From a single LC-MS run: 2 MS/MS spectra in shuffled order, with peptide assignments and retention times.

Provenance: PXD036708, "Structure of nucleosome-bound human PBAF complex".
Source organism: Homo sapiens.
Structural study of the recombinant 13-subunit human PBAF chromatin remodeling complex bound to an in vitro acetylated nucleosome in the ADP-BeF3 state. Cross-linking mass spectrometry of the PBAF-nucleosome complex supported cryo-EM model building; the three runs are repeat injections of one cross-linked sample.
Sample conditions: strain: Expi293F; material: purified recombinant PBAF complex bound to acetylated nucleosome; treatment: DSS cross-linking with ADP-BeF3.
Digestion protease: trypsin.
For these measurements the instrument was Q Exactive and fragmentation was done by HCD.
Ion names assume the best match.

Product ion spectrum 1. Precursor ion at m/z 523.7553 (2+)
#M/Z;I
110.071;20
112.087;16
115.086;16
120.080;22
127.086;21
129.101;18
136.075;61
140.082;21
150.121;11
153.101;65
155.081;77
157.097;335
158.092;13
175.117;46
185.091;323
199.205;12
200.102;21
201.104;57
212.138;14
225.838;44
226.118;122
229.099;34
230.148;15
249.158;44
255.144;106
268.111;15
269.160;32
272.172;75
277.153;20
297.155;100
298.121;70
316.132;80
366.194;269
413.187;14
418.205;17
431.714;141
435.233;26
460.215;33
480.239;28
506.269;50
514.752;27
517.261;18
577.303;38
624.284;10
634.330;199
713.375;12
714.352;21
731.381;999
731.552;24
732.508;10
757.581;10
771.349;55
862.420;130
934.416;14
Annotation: 112.09 [imm(R-NH3)]; 127.09 [internal-PG-CO]; 136.08 [imm(Y)]; 155.08 [internal-PG]; 157.10 [a2]; 158.09 [y1-NH3]; 175.12 [y1]; 185.09 [b2]; 200.10 [internal-GAA]; 201.10 [internal-PM-CO]; 226.12 [internal-PGA]; 229.10 [internal-PM]; 255.14 [y2-NH3]; 272.17 [y2]; 297.16 [internal-PGAA]; 298.12 [b3-H2O]; 316.13 [b3]; 366.19 [y7²⁺]; 413.19 [b4]; 418.21 [y3-NH3]; 431.71 [y8²⁺]; 435.23 [y3]; 460.22 [internal-PGAAY]; 480.24 [y9²⁺]; 506.27 [y4]; 514.75 [precursor-H2O²⁺]; 577.30 [y5]; 634.33 [y6]; 714.35 [y7-NH3]; 731.38 [y7]; 862.42 [y8]
Sequences that fit:
1. SPMPGAAYPR	0.99
tR = 27.6 min

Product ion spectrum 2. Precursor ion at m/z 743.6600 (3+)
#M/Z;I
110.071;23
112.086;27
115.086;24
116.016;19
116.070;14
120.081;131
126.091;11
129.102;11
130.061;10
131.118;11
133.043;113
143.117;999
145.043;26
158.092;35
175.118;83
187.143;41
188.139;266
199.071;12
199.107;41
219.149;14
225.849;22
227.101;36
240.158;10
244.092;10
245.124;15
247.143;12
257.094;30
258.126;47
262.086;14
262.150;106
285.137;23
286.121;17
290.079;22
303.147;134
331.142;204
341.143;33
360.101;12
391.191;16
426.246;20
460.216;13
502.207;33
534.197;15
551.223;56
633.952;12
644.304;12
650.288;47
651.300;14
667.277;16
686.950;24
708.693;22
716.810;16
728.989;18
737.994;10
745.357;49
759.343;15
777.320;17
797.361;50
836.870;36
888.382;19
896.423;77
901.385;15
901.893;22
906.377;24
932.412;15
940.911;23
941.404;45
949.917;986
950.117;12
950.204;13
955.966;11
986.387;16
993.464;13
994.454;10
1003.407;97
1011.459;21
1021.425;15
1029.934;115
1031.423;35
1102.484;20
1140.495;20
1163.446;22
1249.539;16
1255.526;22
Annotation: 112.09 [imm(R-NH3)]; 120.08 [imm(F)]; 133.04 [imm(C(cam))]; 143.12 [a1]; 158.09 [y1-NH3]; 175.12 [y1]; 199.11 [internal-PE-CO]; 219.15 [internal-VF-CO]; 227.10 [internal-PE]; 244.09 [internal-EN]; 245.12 [y2-NH3]; 247.14 [internal-VF]; 262.09 [internal-C[Carbamidomethyl]E-CO]; 262.15 [y2]; 290.08 [internal-C[Carbamidomethyl]E]; 303.15 [a2]; 331.14 [b2]; 341.14 [internal-PEN]; 360.10 [internal-DED]; 391.19 [y3]; 534.20 [y4-NH3]; 551.22 [y4]; 650.29 [y5]; 667.28 [b10²⁺]; 716.81 [b11²⁺]; 759.34 [internal-PENFRD]; 797.36 [y6]; 836.87 [y13²⁺]; 896.42 [y7]; 901.39 [y14²⁺]; 901.89 [y14²⁺+i]; 940.91 [y15-H2O²⁺]; 941.40 [y15-NH3²⁺]; 949.92 [y15²⁺]; 1011.46 [y8]; 1021.43 [y16-NH3²⁺]; 1029.93 [y16²⁺]; 1140.50 [y9]; 1255.53 [y10]
Sequences that fit:
1. [Carbamidomethyl]-LC[Carbamidomethyl]PENFRDEDVFVC[Carbamidomethyl]ESR	0.90
tR = 63.2 min